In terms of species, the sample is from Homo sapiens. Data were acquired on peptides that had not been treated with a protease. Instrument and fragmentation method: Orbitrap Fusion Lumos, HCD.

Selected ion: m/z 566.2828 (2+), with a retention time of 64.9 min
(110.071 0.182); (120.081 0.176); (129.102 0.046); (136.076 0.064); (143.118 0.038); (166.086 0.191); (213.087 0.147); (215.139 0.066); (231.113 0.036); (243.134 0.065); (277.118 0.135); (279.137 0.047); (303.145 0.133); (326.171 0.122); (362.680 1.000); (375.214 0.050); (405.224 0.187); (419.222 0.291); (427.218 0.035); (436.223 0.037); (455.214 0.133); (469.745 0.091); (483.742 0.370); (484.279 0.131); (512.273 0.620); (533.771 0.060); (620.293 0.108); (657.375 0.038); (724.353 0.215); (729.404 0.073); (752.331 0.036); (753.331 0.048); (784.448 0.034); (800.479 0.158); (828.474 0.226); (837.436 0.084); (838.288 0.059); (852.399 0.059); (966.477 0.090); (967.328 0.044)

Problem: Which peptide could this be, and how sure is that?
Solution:
1. RAFHPDLEF (99%)

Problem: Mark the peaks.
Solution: 110.071 -> imm. H | 120.081 -> imm. F | 166.086 -> y_1 | 213.087 -> internal-PD | 215.139 -> internal-LE-CO | 243.134 -> internal-LE | 277.118 -> y_2-H2O | 326.171 -> internal-PDL | 362.680 -> b_6++ | 375.214 -> b_3 | 419.222 -> b_7++ | 455.214 -> internal-PDLE | 483.742 -> b_8++ | 484.279 -> a_4 | 512.273 -> b_4 | 620.293 -> y_5 | 724.353 -> b_6 | 837.436 -> b_7 | 966.477 -> b_8

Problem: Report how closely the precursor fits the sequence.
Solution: By calculation the m/z is 566.2827, which means an error of +0.1 ppm.